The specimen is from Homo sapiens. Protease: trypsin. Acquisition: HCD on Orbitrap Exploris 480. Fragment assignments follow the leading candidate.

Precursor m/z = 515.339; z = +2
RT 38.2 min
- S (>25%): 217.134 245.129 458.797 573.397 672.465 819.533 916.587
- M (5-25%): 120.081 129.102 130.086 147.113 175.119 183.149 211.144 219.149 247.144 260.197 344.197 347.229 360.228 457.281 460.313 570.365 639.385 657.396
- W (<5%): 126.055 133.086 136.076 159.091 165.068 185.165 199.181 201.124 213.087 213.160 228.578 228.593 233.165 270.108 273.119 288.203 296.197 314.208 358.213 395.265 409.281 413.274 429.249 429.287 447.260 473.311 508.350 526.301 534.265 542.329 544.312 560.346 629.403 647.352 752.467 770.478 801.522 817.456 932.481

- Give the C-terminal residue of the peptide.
  Residue: lysine (K).

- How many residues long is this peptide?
  9 residues in total.

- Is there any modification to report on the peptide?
  No, none to report.

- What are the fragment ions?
  147.113,y1 +K
260.197,y2 +L
347.229,y3 +S
460.313,y4 +L
573.397,y5 +I
672.465,y6 +V
819.533,y7 +F
916.587,y8 +P
458.797,y8++
211.144,b2 +IP
358.213,b3 +F
457.281,b4 +V
570.365,b5 +I
770.478,b7 +LS
129.102,y1-H2O
130.086,y1-NH3
801.522,y7-H2O
752.467,b7-H2O
183.149,a2
429.287,a4
185.165,int VI-CO
201.124,int LS
213.160,int VI
217.134,int PF-CO
219.149,int FV-CO
245.129,int PF
247.144,int FV
296.197,int ILS-H2O
314.208,int ILS
344.197,int PFV
360.228,int FVI
413.274,int VILS
473.311,int FVIL
657.396,int PFVILS
120.081,immonium F

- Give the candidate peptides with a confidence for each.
  - IPFVILSLK (prob. 0.99)

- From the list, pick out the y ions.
  y1, y2, y3, y4, y5, y6, y7 and y8.

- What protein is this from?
  Meiosis regulator and mRNA stability factor 1 (MARF1, Q9Y4F3), residues 997 to 1005.